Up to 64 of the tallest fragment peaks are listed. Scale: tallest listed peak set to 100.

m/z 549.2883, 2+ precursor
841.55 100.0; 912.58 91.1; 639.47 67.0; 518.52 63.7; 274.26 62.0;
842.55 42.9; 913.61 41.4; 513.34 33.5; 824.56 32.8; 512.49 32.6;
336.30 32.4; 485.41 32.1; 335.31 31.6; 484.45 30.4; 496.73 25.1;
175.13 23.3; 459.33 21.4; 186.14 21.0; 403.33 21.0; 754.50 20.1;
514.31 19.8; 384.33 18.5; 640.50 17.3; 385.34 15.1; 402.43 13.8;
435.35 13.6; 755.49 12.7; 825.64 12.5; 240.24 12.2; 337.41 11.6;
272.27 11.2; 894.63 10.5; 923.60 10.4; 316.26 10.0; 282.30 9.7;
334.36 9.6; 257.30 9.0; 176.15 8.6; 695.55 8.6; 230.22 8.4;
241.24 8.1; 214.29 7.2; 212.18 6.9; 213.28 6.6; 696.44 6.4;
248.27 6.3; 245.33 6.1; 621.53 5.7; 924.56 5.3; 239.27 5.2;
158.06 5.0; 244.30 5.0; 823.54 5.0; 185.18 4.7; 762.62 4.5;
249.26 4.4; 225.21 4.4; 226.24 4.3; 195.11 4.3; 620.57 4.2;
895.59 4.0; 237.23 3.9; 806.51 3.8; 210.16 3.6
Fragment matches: y(1) = 175.13, y(2) = 274.26, y(3) = 403.33, y(5) = 639.47, y(6) = 754.50, y(7) = 841.55, y(8) = 912.58, b(1) = 186.14, b(2) = 257.30, b(4) = 459.33, b(4)^2+ = 230.22, b(6) = 695.55, b(7) = 824.56, b(8) = 923.60, y(5)-18 = 621.53, y(7)-18 = 823.54, b(2)-18 = 239.27, b(2)-17 = 240.24, b(7)-18 = 806.51, a(3) = 316.26, y(5) iso1 = 640.50, y(6) iso1 = 755.49, b(7) iso1 = 825.64, y(7) iso1 = 842.55, y(8) iso1 = 913.61, b(8) iso1 = 924.56
Candidate: (+57.02)-KASDVHEVR
Assignment confidence: 65%
Other candidates: K(+57.02)ASDVHEVR (25%)
The site of the modification is ambiguous.
Protein's organism: Homo sapiens

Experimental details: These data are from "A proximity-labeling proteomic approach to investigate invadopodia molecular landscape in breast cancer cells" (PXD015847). The sample was sourced from Homo sapiens. Sample conditions: strain: MDA-MB-231; material: cells; extract: avidin pulldown of biotinylated proteins. Enzyme used for proteolysis: trypsin. Mass spectrometer: LTQ Orbitrap Velos. Fragments were measured at unit resolution, so match them within 0.5 m/z.